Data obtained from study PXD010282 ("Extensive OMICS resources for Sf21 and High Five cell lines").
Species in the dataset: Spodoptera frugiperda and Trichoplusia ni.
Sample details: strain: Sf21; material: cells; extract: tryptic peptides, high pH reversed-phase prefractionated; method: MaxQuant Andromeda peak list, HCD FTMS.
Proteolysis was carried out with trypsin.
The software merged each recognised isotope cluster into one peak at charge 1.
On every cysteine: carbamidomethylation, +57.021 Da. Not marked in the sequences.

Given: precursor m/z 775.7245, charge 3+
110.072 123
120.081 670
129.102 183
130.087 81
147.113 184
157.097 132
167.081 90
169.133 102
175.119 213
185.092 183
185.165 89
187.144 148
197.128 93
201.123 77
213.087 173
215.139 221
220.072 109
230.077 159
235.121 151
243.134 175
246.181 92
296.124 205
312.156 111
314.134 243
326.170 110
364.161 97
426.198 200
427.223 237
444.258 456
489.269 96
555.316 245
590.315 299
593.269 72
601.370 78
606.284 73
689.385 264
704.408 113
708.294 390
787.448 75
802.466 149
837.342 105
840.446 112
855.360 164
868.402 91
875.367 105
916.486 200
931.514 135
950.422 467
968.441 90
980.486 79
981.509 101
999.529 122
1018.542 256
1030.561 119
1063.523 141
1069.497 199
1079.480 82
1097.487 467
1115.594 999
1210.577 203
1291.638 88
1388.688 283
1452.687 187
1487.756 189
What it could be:
#1 IEPHETQDFIPSEIVTNVEK 0.98
Chemical formula: C103H161N25O36
Precursor error: -0.8 ppm
Backbone bonds with an ion: 12 of 19
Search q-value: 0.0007
Observed mass: 2324.152 Da
Order not shown by the fragments: I1-E2, P3-E5, T6-D8, N17-E19
Fragment annotation:
m/z 110.07: H immonium
m/z 120.08: F immonium
m/z 129.10: y1-H2O
m/z 130.09: y1-NH3
m/z 147.11: y1
m/z 157.10: internal-PS-CO
m/z 167.08: internal-PS-H2O
m/z 185.09: internal-PS
m/z 201.12: internal-VT
m/z 215.14: a2
m/z 235.12: internal-PH
m/z 243.13: b2
m/z 296.12: internal-PSE-H2O
m/z 314.13: internal-PSE
m/z 364.16: internal-EPH
m/z 489.27: y4
m/z 590.32: y5
m/z 593.27: internal-PHETQ
m/z 606.28: b5
m/z 689.39: y6
m/z 708.29: internal-PHETQD
m/z 802.47: y7
m/z 931.51: y8
m/z 950.42: b8
m/z 1018.54: y9
m/z 1069.50: a9
m/z 1079.48: b9-H2O
m/z 1097.49: b9
m/z 1115.59: y10
m/z 1210.58: b10